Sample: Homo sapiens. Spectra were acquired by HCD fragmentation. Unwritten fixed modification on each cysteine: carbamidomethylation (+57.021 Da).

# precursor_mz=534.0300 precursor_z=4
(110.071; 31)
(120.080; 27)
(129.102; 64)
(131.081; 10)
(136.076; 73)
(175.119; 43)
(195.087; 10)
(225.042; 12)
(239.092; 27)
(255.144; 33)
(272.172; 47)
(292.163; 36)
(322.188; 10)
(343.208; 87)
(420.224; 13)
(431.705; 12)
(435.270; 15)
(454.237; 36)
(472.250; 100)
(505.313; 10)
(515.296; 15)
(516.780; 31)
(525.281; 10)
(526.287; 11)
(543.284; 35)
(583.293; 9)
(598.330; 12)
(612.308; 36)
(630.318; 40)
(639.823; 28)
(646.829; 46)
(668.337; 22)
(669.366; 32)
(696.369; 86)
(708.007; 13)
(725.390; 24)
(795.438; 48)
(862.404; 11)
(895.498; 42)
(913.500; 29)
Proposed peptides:
#1 (+42.01)-AYKIYVMATHGILSAEAPR [probable, 90%]
Cleavages seen: 7 of 18 | Species: Homo sapiens | Residues the ladder does not order: A1-H10, G11-L13
Assignments: [(175.119, "y1 +R"), (272.172, "y2 +P"), (343.208, "y3 +A"), (472.250, "y4 +E"), (543.284, "y5 +A"), (630.318, "y6 +S"), (913.500, "y9 +GIL"), (255.144, "y2-NH3"), (454.237, "y4-H2O"), (525.281, "y5-H2O"), (612.308, "y6-H2O"), (725.390, "y7-H2O"), (895.498, "y9-H2O"), (516.780, "y10-H2O 2+"), (668.337, "y13-H2O 2+"), (195.087, "internal HG"), (292.163, "internal YK"), (110.071, "immonium H"), (136.076, "immonium Y")]